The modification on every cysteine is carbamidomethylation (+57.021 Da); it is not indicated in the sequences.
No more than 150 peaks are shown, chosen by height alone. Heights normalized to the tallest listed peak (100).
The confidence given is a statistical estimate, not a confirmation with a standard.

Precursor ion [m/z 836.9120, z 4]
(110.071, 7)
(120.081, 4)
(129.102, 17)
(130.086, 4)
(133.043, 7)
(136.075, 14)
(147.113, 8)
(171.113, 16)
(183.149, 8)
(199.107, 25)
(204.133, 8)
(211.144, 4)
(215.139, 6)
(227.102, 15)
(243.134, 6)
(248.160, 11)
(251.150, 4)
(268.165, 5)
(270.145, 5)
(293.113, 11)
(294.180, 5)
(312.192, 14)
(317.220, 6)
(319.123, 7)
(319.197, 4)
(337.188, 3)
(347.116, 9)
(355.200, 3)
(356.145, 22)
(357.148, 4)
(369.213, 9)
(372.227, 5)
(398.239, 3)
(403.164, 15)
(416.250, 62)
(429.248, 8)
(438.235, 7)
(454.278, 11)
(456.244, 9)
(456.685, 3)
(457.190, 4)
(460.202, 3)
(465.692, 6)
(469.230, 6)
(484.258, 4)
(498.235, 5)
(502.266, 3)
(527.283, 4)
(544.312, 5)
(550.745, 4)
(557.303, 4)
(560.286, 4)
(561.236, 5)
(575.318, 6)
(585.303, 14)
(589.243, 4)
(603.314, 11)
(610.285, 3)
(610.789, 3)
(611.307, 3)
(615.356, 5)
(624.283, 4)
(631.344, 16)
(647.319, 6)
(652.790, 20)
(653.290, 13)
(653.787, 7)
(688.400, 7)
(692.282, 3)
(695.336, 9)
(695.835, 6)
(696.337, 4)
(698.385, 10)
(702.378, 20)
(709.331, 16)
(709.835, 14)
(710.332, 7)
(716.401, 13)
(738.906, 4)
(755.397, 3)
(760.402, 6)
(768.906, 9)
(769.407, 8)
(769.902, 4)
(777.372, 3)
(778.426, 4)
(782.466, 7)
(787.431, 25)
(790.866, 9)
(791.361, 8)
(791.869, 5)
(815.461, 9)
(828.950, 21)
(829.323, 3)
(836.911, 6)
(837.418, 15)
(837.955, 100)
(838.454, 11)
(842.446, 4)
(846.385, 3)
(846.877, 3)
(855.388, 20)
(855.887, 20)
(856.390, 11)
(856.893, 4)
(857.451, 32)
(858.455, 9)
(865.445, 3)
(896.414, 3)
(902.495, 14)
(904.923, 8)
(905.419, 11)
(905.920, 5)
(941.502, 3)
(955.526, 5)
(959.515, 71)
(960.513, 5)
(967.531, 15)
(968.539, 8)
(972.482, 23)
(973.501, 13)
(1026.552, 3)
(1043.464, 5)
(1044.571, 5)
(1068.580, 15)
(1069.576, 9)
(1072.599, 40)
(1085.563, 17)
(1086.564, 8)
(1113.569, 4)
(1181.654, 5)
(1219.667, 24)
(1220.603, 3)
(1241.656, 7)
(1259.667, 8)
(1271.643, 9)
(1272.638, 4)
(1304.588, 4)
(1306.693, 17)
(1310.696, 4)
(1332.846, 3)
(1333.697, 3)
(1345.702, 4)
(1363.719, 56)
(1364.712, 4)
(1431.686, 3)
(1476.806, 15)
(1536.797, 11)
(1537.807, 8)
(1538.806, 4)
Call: KMGEDMHTIGFGIYEVPEELTGQTNIHLGK 0.99
Molecular formula: C147H230N38O47S2 | Precursor mass error: -0.8 ppm | Matched intensity: 30% | Cleavages seen: 21 of 29 | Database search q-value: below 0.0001 | Residues the ladder does not order: K1-D5, P17-E18, G22-Q23, T24-I26
Matched peaks: 110.071 Imm-H, 120.081 Imm-F, 129.102 y1-H2O, 130.086 y1-NH3, 136.075 Imm-Y, 147.113 y1, 204.133 y2, 317.220 y3, 356.145 int PEE, 357.148 int PEE+i, 454.278 y4, 456.685 b8-H2O(2+), 457.190 b8-H2O(2+)+i, 465.692 b8(2+), 469.230 int PEEL, 550.745 b10(2+), 561.236 b5, 624.283 b11(2+), 652.790 b12(2+), 653.290 b12(2+)+i, 653.787 b12(2+)+2i, 692.282 b6, 709.331 b13(2+), 709.835 b13(2+)+i, 710.332 b13(2+)+2i, 760.402 y14-NH3(2+), 768.906 y14(2+), 769.407 y14(2+)+i, 769.902 y14(2+)+2i, 782.466 y7, 790.866 b14(2+), 791.361 b14(2+)+i, 791.869 b14(2+)+2i, 829.323 b7, 836.911 prec(4+), 846.385 b15-H2O(2+), 855.388 b15(2+), 855.887 b15(2+)+i, 856.390 b15(2+)+2i, 856.893 b15(2+)+3i, 896.414 b16-NH3(2+), 904.923 b16(2+), 905.419 b16(2+)+i, 905.920 b16(2+)+2i, 967.531 y9, 968.539 y9+i, 1043.464 b9, 1068.580 y10, 1069.576 y10+i, 1181.654 y11, 1304.588 b12, 1310.696 y12, 1536.797 y14, 1537.807 y14+i, 1538.806 y14+2i

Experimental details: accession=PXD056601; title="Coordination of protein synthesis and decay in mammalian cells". The analysed material came from Mus musculus. The study asks how changes in global protein synthesis rates alter protein degradation and dilution rates in mammalian cells. It combines live-cell imaging and modelling with label-free proteomics of mouse fibroblasts (NIH/3T3) and mouse embryonic stem cells (CGR8) treated with cycloheximide or DMSO vehicle. The proteins underwent trypsin digestion. Fragmentation by HCD; spectra measured on Orbitrap Exploris 480.